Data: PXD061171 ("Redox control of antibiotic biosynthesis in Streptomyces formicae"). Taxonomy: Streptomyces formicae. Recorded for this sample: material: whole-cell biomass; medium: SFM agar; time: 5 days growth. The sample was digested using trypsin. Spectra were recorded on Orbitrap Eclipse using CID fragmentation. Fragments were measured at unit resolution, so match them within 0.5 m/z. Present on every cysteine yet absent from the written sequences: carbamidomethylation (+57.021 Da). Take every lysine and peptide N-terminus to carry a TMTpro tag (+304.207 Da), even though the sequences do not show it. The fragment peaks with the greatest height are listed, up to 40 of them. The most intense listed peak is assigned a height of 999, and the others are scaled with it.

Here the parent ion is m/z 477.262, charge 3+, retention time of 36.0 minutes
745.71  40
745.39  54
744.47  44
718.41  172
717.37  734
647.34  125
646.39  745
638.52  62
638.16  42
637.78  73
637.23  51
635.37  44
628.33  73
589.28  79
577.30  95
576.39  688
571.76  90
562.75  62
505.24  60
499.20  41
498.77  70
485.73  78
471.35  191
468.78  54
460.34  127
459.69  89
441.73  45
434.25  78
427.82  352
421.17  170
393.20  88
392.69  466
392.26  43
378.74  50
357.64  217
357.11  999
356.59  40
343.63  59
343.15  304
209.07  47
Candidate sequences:
- EAAHAGETALR, near certain
Chemical formula: C54[13C]7H101N17[15N]2O20 | Theoretical neutral mass: 1428.7646 Da | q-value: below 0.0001 | From protein: 4-carboxymuconolactone decarboxylase domain/alkylhydroperoxidase AhpD family core domain protein (KY5_1100, A0A291Q3M5) | Location: 60-70 | Precursor neutral mass: 1428.764 Da | Order not shown by the fragments: T8-A9, L10-R11
Peak labels:
b4++	357.11
b5++	392.69
b6++	421.17
y8++	427.82
b1	434.25
y4	460.34
precursor-H2O+++	471.35
b7++	485.73
y10++	498.77
b2	505.24
b9++	571.76
b3	576.39
b3 isotope	577.30
y5	589.28
y6	646.39
y6 isotope	647.34
y7	717.37
y7 isotope	718.41